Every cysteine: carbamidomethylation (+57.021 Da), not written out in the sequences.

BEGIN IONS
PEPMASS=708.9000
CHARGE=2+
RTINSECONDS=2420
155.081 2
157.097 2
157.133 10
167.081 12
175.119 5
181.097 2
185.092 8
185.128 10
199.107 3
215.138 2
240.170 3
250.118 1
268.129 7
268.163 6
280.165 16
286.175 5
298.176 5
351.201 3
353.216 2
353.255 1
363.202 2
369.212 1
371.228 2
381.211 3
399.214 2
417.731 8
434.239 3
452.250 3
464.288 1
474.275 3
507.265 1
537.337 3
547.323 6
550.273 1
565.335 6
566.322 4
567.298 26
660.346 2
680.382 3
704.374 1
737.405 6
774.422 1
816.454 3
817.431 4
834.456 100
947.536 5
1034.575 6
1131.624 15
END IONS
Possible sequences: {"ALTPSLPGLPASHR": "99%"}
Modifications: none
Elemental formula: C63H105N19O18
Monoisotopic mass: 1415.7885 Da
Matched intensity: 82%
Neutral mass: 1415.785 Da
Residues whose order the peaks leave open: A1-L2, P7-G8, P10-H13
Ions assigned:
int. PG 155.081
int. PS-CO 157.097
a(2) 157.133
int. PS-H2O 167.081
y(1) 175.119
int. TP-H2O 181.097
int. PS 185.092
b(2) 185.128
int. TP 199.107
int. LT 215.138
b(3)-H2O 268.163
int. PSL-H2O 280.165
b(3) 286.175
int. PSL 298.176
int. LPAS 369.212
y(8)²⁺ 417.731
b(5)-H2O 452.250
y(9)²⁺ 474.275
y(5)-NH3 550.273
b(6)-H2O 565.335
y(5) 567.298
y(6) 680.382
y(8)-NH3 817.431
y(8) 834.456
y(9) 947.536
y(10) 1034.575
y(11) 1131.624

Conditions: Species sampled: Homo sapiens. The method of fragmentation was HCD.